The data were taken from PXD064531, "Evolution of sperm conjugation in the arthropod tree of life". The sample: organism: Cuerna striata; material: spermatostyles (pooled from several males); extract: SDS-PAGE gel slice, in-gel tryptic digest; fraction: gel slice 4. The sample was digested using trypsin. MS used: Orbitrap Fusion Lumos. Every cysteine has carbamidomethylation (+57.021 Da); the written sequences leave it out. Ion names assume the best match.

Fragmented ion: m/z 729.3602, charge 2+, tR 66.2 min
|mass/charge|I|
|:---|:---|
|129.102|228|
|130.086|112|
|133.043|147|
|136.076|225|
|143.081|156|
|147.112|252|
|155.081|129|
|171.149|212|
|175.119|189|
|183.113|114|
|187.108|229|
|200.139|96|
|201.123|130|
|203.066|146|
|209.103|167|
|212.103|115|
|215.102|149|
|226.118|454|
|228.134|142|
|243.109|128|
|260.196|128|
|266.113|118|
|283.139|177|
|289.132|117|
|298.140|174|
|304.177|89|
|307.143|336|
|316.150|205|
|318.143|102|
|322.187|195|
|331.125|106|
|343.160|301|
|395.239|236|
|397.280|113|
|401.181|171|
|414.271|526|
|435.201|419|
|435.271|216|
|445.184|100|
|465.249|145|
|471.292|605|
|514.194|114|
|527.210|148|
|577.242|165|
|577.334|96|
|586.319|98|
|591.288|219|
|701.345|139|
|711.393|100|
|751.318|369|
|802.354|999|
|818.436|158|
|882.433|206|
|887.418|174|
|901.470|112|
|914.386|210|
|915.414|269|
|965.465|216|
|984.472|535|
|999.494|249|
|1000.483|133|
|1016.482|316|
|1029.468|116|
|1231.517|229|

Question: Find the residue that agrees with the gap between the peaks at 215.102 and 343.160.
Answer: They sit 128.058 apart, and that matches glutamine (Q) (residue mass 128.059).

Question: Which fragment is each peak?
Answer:
mz,ion
129.102,y1-H2O
130.086,y1-NH3
147.112,y1
187.108,a2
215.102,b2
343.160,b3
577.242,y5
802.354,y7
1016.482,y9

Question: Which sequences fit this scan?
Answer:
  DVQVTLPQADDEK [99%]